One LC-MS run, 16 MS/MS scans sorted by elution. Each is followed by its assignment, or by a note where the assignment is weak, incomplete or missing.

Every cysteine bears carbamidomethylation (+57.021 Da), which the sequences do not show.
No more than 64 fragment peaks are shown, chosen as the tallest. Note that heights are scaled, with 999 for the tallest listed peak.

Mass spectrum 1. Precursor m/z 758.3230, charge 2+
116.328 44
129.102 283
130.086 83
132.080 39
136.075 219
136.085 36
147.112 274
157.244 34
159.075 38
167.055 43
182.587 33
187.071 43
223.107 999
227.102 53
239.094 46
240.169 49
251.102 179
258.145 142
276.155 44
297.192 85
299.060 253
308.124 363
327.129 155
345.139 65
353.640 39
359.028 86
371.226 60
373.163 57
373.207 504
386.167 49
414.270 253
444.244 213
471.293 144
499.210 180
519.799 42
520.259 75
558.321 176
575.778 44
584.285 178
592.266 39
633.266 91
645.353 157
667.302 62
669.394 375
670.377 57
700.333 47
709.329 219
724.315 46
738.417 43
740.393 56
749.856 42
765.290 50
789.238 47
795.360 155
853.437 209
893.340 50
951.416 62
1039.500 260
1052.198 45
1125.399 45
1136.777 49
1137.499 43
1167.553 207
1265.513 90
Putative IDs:
#1 SYGAGEDS[+79.9663]PKAPEK (confident, 98%)
Error: +1.6 ppm | Explained intensity: 64% | Bond coverage: 8 of 13 | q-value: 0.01 | Precursor neutral mass: 1514.631 Da
What each peak is:
y1-H2O 129.10
y1-NH3 130.09
imm(Y) 136.08
y1 147.11
GE-CO internal 159.08
GE internal 187.07
a2 223.11
PE internal 227.10
b2 251.10
y2-H2O 258.15
y2 276.16
PKA internal 297.19
b3 308.12
y3 373.21
y4 444.24
y10-H3PO4^2+ 520.26
y12-H3PO4^2+ 584.29
y12^2+ 633.27
y6 669.39
precursor-H3PO4^2+ 709.33
y7-H3PO4 738.42
y8-H3PO4 853.44
y8 951.42
y10-H3PO4 1039.50
y12-H3PO4 1167.55

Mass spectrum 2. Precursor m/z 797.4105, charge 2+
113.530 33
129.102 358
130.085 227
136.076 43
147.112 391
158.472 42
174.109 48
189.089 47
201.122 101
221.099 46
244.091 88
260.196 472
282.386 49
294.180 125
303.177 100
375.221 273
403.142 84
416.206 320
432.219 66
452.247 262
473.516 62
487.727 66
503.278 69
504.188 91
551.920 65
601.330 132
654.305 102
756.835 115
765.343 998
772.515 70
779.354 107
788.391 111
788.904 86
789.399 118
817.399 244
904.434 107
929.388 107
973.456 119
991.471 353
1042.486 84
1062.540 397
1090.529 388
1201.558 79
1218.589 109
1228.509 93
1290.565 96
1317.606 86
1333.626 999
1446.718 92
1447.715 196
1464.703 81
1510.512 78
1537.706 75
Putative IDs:
#1 RITTESESSVQDLK as its M+1 isotope (confident, 99%)
Explained intensity: 58% | Bond coverage: 8 of 13 | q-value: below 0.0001 | Precursor neutral mass: 1592.806 Da (M+1 peak)
What each peak is:
y1-H2O 129.10
y1-NH3 130.09
y1 147.11
QD internal 244.09
y2 260.20
y3 375.22
b9-NH3^2+ 487.73
y4 503.28
b5 601.33
precursor-NH3^2+ 788.39
b7 817.40
b8 904.43
b9-H2O 973.46
b9 991.47
a10 1062.54
b10 1090.53
b11-NH3 1201.56
b11 1218.59
b12 1333.63
b13 1446.72
b13 M+1 1447.72

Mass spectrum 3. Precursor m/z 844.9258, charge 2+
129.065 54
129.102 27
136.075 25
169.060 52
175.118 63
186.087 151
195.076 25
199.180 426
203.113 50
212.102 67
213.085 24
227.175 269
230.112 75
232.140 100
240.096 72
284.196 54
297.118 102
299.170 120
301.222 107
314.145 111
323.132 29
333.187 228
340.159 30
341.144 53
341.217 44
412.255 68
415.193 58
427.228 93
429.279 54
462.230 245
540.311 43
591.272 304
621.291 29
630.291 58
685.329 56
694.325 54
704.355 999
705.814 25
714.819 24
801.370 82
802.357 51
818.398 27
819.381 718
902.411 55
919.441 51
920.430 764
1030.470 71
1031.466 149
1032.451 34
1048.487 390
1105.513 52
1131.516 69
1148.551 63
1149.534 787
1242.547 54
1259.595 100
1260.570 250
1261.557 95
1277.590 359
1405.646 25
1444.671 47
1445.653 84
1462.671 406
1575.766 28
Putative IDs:
#1 ILGQQTQTN[+0.9840]LEETGR (confident, 99%)
Error: -0.4 ppm | Explained intensity: 85% | Bond coverage: 14 of 14 | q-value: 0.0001 | Precursor neutral mass: 1687.837 Da
What each peak is:
y1 175.12
GQ internal 186.09
a2 199.18
QT-H2O internal 212.10
b2 227.18
QT internal 230.11
y2 232.14
b3 284.20
LGQ internal 299.17
GQQ internal 314.15
y3 333.19
b4 412.26
GQQT internal 415.19
LGQQ internal 427.23
y4 462.23
b5 540.31
y5 591.27
y11-H2O^2+ 630.29
y12-H2O^2+ 694.33
y6 704.36
y7-H2O 801.37
y7-NH3 802.36
y7 819.38
y8-H2O 902.41
y8 920.43
y9-H2O 1030.47
y9-NH3 1031.47
y9 1048.49
y10-H2O 1131.52
y10 1149.53
y11-NH3 1260.57
y11 1277.59
y12 1405.65
y13-H2O 1444.67
y13-NH3 1445.65
y13 1462.67
y14 1575.77

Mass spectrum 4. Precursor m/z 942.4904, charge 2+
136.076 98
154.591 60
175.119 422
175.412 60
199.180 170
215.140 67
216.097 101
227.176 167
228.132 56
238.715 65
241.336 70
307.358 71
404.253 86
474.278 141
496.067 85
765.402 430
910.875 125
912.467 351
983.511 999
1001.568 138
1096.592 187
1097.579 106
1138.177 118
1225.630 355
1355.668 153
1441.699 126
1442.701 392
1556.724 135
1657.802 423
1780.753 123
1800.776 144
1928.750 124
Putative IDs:
#1 LITNSEEIAFYQGNKR as its M+1 isotope (leaning, 80%)
#2 LITN[+0.9840]SEEIAFYQGNKR (doubtful, 15%)
A deamidated peptide is hard to tell from a heavier isotope of the unmodified one.
Precursor neutral mass: 1882.966 Da (M+1 peak)
What each peak is (best match):
imm(Y) 136.08
y1 175.12
a2 199.18
IT internal 215.14
TN internal 216.10
b2 227.18
y4 474.28
y6 765.40
y7 912.47
y8 983.51
y9 1096.59
y10 1225.63
y12 1441.70
y12 M+1 1442.70

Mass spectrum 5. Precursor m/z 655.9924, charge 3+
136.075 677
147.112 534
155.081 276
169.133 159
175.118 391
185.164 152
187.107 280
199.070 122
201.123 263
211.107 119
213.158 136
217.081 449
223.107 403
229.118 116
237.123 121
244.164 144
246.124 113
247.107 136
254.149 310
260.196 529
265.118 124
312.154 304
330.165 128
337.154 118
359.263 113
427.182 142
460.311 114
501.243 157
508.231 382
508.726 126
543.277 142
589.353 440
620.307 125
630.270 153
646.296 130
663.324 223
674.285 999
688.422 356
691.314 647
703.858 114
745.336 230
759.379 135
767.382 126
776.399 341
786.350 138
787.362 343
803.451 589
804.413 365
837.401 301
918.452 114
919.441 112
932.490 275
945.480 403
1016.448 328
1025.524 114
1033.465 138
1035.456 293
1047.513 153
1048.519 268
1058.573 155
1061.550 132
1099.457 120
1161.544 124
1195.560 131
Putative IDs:
#1 QYRENINDEDVETVLK as its M+1 isotope (confident, 99%)
Explained intensity: 51% | Bond coverage: 10 of 15 | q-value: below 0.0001 | Precursor neutral mass: 1964.955 Da (M+1 peak)
What each peak is:
imm(Y) 136.08
y1 147.11
VL-CO internal 185.16
TV internal 201.12
VE-H2O internal 211.11
VL internal 213.16
VE internal 229.12
y2 260.20
VET-H2O internal 312.15
VET internal 330.17
b5-H2O^2+ 337.15
y3 359.26
y4 460.31
b8-H2O^2+ 508.23
b8-NH3^2+ 508.73
y5 589.35
b10-H2O^2+ 630.27
b5-NH3 674.29
y6 688.42
b5 691.31
y7 803.45
y8 932.49
b8-NH3 1016.45
b8 1033.47
y9 1047.51
y9 M+1 1048.52

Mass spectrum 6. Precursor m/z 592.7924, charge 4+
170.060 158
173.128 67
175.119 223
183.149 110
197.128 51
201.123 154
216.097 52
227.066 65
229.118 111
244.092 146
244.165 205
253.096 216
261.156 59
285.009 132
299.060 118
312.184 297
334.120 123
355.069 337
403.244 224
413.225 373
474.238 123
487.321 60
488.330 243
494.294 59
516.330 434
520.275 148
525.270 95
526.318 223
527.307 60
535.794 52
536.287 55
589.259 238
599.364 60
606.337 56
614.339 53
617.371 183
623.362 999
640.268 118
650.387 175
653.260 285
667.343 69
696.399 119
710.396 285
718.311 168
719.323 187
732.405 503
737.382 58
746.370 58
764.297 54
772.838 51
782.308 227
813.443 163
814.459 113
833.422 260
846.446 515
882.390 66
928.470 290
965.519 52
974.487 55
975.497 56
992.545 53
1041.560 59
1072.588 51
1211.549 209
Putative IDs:
#1 WM[+15.9949]SLEELHANTTDISPITHR as its M+1 isotope (fairly confident, 85%)
Explained intensity: 24% | Bond coverage: 7 of 19 | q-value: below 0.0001 | Precursor neutral mass: 2367.140 Da (M+1 peak)
What each peak is:
y1 175.12
y5^2+ 312.18
b2 334.12
y3 413.23
y9^2+ 520.28
y5-NH3 606.34
y5 623.36
y6 710.40
b13^2+ 772.84

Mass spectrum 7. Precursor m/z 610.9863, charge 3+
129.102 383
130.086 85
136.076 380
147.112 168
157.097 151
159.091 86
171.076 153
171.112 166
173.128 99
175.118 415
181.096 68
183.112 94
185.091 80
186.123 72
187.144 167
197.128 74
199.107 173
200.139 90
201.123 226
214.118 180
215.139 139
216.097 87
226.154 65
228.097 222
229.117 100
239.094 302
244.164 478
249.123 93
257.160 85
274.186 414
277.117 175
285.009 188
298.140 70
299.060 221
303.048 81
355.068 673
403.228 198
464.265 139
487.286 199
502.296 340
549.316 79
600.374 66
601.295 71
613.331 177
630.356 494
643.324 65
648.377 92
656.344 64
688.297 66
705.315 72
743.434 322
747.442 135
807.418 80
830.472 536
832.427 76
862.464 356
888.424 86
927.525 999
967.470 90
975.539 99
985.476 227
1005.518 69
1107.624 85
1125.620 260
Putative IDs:
#1 GGVFENTPTPSLQVEVR as its M+1 isotope (confident, 99%)
Explained intensity: 39% | Bond coverage: 10 of 16 | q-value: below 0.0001 | Precursor neutral mass: 1829.937 Da (M+1 peak)
What each peak is:
y1 175.12
a3 186.12
b3 214.12
y2-NH3 257.16
y2 274.19
y3 403.23
y8^2+ 464.27
y4 502.30
y5-NH3 613.33
y5 630.36
b7-NH3 688.30
b7 705.32
y6 743.43
y7 830.47
y8 927.53
y10 1125.62

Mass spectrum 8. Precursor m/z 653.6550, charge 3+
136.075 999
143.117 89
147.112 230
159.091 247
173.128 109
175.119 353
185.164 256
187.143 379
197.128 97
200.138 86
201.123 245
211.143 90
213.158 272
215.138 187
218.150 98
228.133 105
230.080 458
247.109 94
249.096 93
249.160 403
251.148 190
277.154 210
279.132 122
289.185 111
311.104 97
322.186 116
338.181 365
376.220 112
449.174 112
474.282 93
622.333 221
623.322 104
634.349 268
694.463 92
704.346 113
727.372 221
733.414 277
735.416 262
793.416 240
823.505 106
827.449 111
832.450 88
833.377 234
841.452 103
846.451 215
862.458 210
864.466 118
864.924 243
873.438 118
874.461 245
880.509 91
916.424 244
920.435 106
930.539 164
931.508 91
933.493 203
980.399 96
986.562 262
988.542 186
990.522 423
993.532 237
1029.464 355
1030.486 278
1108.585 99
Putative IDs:
#1 YM[+15.9949]FNSNQAYEIAHLIK as its M+1 isotope (tentative, 50%)
Precursor neutral mass: 1957.943 Da (M+1 peak)
What each peak is:
imm(Y) 136.08
y1 147.11
y3^2+ 187.14
b2-CH4SO 247.11
b2 311.10
y6 694.46
y7 823.51
y8 986.56

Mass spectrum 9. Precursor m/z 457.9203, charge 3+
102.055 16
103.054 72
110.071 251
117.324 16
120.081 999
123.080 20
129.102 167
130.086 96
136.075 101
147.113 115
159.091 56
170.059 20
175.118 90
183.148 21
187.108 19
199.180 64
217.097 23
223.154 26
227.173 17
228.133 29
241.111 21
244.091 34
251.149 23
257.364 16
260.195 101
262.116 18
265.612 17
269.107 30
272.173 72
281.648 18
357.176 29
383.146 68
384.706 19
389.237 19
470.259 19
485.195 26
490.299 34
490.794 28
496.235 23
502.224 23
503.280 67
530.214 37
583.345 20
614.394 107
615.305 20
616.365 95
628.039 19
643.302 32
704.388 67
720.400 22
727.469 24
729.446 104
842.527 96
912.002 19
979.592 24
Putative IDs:
#1 FNMHILLNELK (confident, 99%)
Error: +0.7 ppm | Explained intensity: 75% | Bond coverage: 9 of 10 | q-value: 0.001 | Precursor neutral mass: 1370.739 Da
What each peak is:
imm(E) 102.06
imm(H) 110.07
imm(F) 120.08
y1-H2O 129.10
y1-NH3 130.09
y1 147.11
IL-CO internal 199.18
HI-CO internal 223.15
IL internal 227.17
LN internal 228.13
MH-CO internal 241.11
NE internal 244.09
HI internal 251.15
y2 260.20
b2 262.12
b4^2+ 265.61
MH internal 269.11
LNE internal 357.18
NMH internal 383.15
y3 389.24
LLNE internal 470.26
y8^2+ 490.30
NMHI internal 496.24
a4 502.22
y4 503.28
b4 530.21
a5 615.31
y5 616.37
b5 643.30
y6 729.45
y7 842.53
y8 979.59

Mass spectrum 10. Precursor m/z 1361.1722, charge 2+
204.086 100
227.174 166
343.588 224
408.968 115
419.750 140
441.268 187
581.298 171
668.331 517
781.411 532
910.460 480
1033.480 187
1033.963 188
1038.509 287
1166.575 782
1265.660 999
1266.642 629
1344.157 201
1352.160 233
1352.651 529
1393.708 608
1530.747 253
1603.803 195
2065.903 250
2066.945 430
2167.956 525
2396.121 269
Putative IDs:
#1 LIVDLTSSNCSHQVQQELSSTFAR as its M+1 isotope (fairly confident, 85%)
#2 LIVDLTSSN[+0.9840]CSHQVQQELSSTFAR (doubtful, 10%)
A deamidated peptide is hard to tell from a heavier isotope of the unmodified one.
Explained intensity: 67% | Bond coverage: 12 of 23 | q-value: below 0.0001 | Precursor neutral mass: 2720.330 Da (M+1 peak)
What each peak is (best match):
b2 227.17
b4 441.27
y5 581.30
y6 668.33
y7 781.41
y8 910.46
y18^2+ 1033.48
y9 1038.51
y10 1166.58
y11 1265.66
precursor-NH3^2+ 1352.16
precursor-NH3^2+ M+1 1352.65
y12 1393.71
y13 1530.75
y18 2065.90

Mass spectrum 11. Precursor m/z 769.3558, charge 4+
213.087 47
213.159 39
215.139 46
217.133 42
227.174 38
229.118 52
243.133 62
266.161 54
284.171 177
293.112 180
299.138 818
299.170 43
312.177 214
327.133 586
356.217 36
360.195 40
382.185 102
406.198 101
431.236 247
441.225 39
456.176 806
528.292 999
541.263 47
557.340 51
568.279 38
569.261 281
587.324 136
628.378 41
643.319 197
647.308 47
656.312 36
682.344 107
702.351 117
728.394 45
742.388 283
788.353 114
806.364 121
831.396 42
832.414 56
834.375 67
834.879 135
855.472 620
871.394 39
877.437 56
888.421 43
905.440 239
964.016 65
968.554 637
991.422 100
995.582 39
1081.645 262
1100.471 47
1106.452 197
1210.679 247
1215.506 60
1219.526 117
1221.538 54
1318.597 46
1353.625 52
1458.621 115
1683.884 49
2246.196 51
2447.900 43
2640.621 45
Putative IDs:
#1 EYDRELVIDEGSPINQDTFYDFDHR as its M+1 isotope (fairly confident, 90%)
Explained intensity: 12% | Bond coverage: 7 of 24 | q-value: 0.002 | Precursor neutral mass: 3073.394 Da (M+1 peak)
What each peak is:
b2 293.11
y2 312.18
b6-H2O 788.35
b6 806.36
y13^2+ 834.38
y13^2+ M+1 834.88
a7 877.44
b7 905.44
y8 1100.47
y9 1215.51

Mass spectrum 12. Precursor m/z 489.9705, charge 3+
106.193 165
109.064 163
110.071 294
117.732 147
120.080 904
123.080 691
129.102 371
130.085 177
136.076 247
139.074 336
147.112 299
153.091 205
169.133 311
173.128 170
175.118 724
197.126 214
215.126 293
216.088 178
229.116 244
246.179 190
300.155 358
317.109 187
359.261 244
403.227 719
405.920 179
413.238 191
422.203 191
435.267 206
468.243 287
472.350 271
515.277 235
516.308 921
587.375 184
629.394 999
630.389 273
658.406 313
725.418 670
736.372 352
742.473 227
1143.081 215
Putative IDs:
#1 KTDVAPILLILDR as its M+1 isotope (confident, 99%)
Explained intensity: 33% | Bond coverage: 6 of 12 | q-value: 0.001 | Precursor neutral mass: 1466.890 Da (M+1 peak)
What each peak is:
y1 175.12
y3 403.23
b5 515.28
y4 516.31
y5 629.39
b7 725.42
y6 742.47

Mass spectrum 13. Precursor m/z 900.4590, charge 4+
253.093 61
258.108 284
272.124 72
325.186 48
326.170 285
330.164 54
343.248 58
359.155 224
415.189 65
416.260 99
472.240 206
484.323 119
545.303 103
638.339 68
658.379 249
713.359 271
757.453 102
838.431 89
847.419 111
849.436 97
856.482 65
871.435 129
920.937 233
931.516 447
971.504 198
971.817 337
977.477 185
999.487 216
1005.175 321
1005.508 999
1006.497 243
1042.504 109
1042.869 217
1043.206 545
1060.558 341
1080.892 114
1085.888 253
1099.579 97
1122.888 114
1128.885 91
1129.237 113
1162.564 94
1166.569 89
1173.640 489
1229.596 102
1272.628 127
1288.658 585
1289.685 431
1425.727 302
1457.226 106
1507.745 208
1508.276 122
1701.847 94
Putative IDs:
#1 LTEQITSLTEDREN[+0.9840]LLTSQHDLESSVLELQR (leaning, 70%)
#2 LTEQITSLTEDRENLLTSQHDLESSVLELQR as its M+1 isotope (doubtful, 10%)
A deamidated peptide is hard to tell from a heavier isotope of the unmodified one.
Precursor neutral mass: 3597.807 Da
What each peak is (best match):
HD internal 253.09
EQ internal 258.11
b3-H2O 326.17
LES internal 330.16
TEQ internal 359.16
y3 416.26
b4 472.24
y4 545.30
y5 658.38
y12^2+ 713.36
y6 757.45
y15^2+ 871.44
y8 931.52
y25^3+ 971.82
y26^3+ 1005.51
y27^3+ 1043.21
y9 1060.56
y28^3+ 1085.89
y29^3+ 1128.89
y30^3+ 1162.56
y10 1173.64
y11 1288.66
y12 1425.73
y25^2+ 1457.23
y26^2+ 1507.75

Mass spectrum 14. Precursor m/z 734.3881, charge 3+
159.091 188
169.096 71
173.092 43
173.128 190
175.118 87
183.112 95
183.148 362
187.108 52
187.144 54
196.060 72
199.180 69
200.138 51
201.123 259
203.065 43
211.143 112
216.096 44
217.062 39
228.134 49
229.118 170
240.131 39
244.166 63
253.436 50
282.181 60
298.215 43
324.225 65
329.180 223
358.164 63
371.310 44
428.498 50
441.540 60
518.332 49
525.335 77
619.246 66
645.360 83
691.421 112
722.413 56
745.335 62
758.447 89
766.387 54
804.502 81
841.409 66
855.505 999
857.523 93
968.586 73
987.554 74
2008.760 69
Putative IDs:
#1 SIQVWDLENM[+15.9949]LPIQTLQR as its M+1 isotope (leaning, 75%)
#2 SIQVW[+15.9949]DLENMLPIQTLQR as its M+1 isotope (doubtful, 15%)
These differ only in where the modification sits.
Precursor neutral mass: 2200.142 Da (M+1 peak)
What each peak is (best match):
imm(W) 159.09
a2 173.13
y1 175.12
b2-H2O 183.11
LP-CO internal 183.15
QV-CO internal 200.14
b2 201.12
LP internal 211.14
QV internal 228.13
DL internal 229.12
LPI internal 324.23
b3 329.18
y5 645.36
y6 758.45
y7 855.51
y8 968.59

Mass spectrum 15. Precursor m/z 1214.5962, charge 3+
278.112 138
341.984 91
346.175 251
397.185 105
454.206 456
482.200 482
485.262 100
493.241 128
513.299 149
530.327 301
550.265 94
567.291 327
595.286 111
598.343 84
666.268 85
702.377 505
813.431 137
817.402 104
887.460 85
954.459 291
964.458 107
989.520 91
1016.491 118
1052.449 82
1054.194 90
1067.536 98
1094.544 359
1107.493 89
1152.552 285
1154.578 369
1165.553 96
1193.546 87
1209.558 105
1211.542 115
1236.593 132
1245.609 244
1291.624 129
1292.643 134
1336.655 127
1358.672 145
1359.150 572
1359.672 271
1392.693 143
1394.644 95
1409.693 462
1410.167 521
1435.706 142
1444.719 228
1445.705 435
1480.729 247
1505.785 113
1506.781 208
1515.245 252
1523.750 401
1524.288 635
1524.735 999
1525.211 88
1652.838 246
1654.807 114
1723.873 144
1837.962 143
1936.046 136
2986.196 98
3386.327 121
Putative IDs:
#1 GGYFGISAATGGLADDHDVLAFLTHSLHDGDQLAAK as its M+1 isotope (confident, 99%)
Explained intensity: 48% | Bond coverage: 19 of 35 | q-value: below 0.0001 | Precursor neutral mass: 3640.767 Da (M+1 peak)
What each peak is:
b3 278.11
a5 454.21
b5 482.20
y5-NH3 513.30
y5 530.33
a6 567.29
b6 595.29
y7 702.38
y8 817.40
y9 954.46
b11-H2O 964.46
y10 1067.54
y20^2+ 1094.54
b13 1152.55
y11 1154.58
y23-NH3^2+ 1236.59
y12 1291.62
y24-H2O^2+ 1292.64
y26^2+ 1358.67
y13 1392.69
y28-H2O^2+ 1435.71
y28^2+ 1444.72
y14 1505.79
y14 M+1 1506.78
y30-NH3^2+ 1515.25
y30^2+ 1523.75
y15 1652.84
y16 1723.87
y18 1936.05

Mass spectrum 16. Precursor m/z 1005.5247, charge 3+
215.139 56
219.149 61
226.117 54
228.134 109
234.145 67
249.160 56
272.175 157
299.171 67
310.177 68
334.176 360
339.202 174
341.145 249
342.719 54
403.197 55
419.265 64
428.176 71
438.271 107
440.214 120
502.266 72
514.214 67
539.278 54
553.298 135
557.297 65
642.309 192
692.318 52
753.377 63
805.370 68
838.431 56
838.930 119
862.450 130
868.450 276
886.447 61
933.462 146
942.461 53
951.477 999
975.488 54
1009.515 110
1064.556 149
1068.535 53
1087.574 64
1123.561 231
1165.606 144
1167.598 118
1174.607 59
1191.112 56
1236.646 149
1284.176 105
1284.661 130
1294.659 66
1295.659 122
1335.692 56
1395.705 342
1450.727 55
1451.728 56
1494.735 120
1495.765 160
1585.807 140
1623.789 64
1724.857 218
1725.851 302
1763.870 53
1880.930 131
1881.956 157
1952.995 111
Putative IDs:
#1 LGYISVVDTLAGVTEVTETIPTAEDKYK as its M+2 isotope (fairly confident, 90%)
Explained intensity: 47% | Bond coverage: 13 of 27 | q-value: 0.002 | Precursor neutral mass: 3013.552 Da (M+2 peak)
What each peak is:
AGV internal 228.13
y2 310.18
b3 334.18
y3 438.27
PTAED internal 514.21
y4 553.30
PTAEDK internal 642.31
y6 753.38
y8-H2O 933.46
y8 951.48
y9 1064.56
y10 1165.61
y11 1294.66
y11 M+1 1295.66
y12 1395.71
y14 1623.79
y15 1724.86
y15 M+1 1725.85
y17 1880.93

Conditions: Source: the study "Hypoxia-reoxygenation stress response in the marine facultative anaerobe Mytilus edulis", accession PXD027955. The sample was obtained from Mytilus edulis. Proteolysis: trypsin. Mass spectrometer used: Q Exactive.